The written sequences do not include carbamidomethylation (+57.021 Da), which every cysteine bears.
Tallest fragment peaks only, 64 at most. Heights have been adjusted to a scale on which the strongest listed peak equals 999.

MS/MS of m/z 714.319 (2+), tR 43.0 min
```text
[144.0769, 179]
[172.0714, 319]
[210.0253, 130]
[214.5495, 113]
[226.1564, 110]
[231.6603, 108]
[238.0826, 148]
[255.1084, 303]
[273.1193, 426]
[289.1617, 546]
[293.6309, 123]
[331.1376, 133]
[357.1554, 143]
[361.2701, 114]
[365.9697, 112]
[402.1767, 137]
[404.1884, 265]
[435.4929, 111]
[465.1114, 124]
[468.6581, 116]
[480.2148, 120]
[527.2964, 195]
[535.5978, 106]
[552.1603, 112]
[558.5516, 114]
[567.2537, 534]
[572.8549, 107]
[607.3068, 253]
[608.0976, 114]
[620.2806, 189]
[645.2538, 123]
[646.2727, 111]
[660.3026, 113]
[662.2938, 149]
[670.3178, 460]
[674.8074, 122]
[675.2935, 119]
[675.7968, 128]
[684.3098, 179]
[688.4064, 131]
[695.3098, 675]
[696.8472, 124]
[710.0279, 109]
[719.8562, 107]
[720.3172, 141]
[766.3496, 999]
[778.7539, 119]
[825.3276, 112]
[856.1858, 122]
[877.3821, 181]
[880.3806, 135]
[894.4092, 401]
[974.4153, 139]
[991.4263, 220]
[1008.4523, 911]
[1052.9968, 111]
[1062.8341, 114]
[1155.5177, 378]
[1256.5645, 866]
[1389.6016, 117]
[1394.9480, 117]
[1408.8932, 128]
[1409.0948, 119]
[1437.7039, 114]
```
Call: [Carbamyl]-QTFNQAQYDNR (probable)
Calculated monoisotopic mass: 1426.6226 Da
Intensity explained: 54%
Order not fixed by the main ion series: N10-R11
Assigned peaks: 766.3496 -> y6 | 1008.4523 -> y8 | 1256.5645 -> y10 | 695.3098 -> y5 | 289.1617 -> y2 | 567.2537 -> y4 | 273.1193 -> b2 | 894.4092 -> y7 | 1155.5177 -> y9 | 172.0714 -> b1 | 255.1084 -> b2-H2O | 404.1884 -> y3 | 991.4263 -> y8-NH3 | 877.3821 -> y7-NH3 | 144.0769 -> a1 | 662.2938 -> b5 | 402.1767 -> b3-H2O

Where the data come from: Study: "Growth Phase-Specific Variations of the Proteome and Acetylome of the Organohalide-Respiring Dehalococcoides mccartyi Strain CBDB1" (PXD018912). The analysed material came from Dehalococcoides mccartyi CBDB1. Recorded for this sample: strain: CBDB1; material: cells; medium: carbonate-buffered synthetic medium with acetate, hydrogen and 1,2,3-trichlorobenzene. Digested with trypsin.